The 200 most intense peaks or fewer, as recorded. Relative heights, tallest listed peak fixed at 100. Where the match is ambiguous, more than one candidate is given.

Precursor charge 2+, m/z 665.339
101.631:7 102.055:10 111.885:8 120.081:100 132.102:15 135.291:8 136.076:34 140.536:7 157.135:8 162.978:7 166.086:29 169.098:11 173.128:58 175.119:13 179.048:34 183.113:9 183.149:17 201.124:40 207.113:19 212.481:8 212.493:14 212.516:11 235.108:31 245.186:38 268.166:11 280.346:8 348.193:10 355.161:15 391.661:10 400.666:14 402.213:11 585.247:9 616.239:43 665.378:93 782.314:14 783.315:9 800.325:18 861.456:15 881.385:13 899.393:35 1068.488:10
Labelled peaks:
616.239  b5
245.186  y2
899.393  b8
800.325  b7
355.161  internal PEQ
132.102  y1
782.314  b7-H2O
881.385  b8-H2O
102.055  E immonium
783.315  b7-H2O iso1
Top candidate: TPEQC[Carbamidomethyl]PSVVSLL
Probability correct: 90%
Mods: carbamidomethylation on C5 | Molecular formula: C57H96N14O20S | Monoisotopic mass: 1328.6646 Da | Species: Homo sapiens | Observed mass: 1328.663 Da | Order not shown by the fragments: T1-C5, P6-S7, V9-S10

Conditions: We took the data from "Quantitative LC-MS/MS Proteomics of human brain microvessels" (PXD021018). Sample organism: Homo sapiens. The proteins had been digested by trypsin. Data were collected with HCD fragmentation on Q Exactive HF.